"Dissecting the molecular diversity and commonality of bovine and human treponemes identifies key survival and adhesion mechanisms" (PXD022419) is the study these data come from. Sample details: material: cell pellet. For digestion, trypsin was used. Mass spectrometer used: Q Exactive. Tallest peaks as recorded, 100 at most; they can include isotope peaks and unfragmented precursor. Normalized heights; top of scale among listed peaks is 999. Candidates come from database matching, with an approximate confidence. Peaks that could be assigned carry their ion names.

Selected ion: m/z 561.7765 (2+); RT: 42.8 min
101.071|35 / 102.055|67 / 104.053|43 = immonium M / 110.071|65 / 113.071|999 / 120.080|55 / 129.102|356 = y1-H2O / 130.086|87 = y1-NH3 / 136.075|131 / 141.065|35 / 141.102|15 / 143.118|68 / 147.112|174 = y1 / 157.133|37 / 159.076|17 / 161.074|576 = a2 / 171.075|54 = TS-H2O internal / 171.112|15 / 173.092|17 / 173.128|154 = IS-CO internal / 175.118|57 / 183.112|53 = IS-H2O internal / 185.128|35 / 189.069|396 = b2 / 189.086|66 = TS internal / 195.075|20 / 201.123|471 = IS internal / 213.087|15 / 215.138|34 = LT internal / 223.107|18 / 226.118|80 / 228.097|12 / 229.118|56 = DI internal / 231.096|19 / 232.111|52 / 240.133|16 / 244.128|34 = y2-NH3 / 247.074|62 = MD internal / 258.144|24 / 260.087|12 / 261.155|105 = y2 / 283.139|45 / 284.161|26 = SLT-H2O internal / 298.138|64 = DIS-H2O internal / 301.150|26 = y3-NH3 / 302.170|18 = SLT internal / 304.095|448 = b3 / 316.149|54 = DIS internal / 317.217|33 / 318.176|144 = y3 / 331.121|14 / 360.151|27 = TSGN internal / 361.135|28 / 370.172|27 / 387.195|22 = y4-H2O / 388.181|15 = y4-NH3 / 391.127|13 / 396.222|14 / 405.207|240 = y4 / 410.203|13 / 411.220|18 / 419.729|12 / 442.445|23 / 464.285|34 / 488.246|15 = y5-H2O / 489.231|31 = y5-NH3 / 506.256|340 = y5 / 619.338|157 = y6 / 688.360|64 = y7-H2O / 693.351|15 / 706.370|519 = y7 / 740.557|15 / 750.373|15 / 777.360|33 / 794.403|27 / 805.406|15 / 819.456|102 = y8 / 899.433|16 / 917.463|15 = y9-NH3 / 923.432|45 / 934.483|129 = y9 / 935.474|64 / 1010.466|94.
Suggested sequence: GMDISLTSGNK
How sure: 0.99
Molecular formula: C45H79N13O18S
Error: -0.2 ppm
Matched intensity: 67%
Bond coverage: 9 of 10
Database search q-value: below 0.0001
Protein: Metallo-beta-lactamase domain-containing protein (HMPREF9195_00143, A0AA87NWC9)
Stretches of unproven order: G1-M2